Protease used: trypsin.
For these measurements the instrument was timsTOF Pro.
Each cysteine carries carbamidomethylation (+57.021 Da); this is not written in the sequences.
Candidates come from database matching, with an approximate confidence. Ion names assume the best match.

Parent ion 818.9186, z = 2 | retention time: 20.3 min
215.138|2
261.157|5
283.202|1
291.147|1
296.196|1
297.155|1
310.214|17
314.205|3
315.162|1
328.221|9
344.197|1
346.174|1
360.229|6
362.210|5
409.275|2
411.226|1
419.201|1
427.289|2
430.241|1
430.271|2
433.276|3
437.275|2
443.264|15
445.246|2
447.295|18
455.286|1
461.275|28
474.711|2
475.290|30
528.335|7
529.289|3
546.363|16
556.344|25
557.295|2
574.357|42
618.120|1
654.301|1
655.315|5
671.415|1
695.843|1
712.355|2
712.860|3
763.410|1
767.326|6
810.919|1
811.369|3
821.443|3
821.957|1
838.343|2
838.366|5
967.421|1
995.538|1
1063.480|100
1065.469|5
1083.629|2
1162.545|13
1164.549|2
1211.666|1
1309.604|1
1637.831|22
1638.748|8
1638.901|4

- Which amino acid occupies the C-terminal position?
  Arginine, symbol R.

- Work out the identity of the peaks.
  - 767.326: y6
- 838.366: y7 +A
- 1063.480: y9 +PQ
- 1162.545: y10 +V
- 1309.604: y11 +F
- 655.315: y11²⁺
- 215.138: b2 +IT
- 328.221: b3 +I
- 475.290: b4 +F
- 574.357: b5 +V
- 671.415: b6 +P
- 474.711: y8-H2O²⁺
- 310.214: b3-H2O
- 556.344: b5-H2O
- 447.295: a4
- 546.363: a5
- 261.157: internal IF
- 297.155: internal PQA
- 344.197: internal FVP
- 360.229: internal IFV
- 461.275: internal TIFV

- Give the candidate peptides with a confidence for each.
  ITIFVPQASFNEDR (0.99)

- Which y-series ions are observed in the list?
  y6, y7, y9, y10 and y11.

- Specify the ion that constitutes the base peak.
  Ion y9 is the peak at m/z 1063.480: the last 9 residues (PQASFNEDR), charge 1+.

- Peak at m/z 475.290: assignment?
  The ion at m/z 475.290 is b4, corresponding to the first 4 residues (ITIF), charge 1+.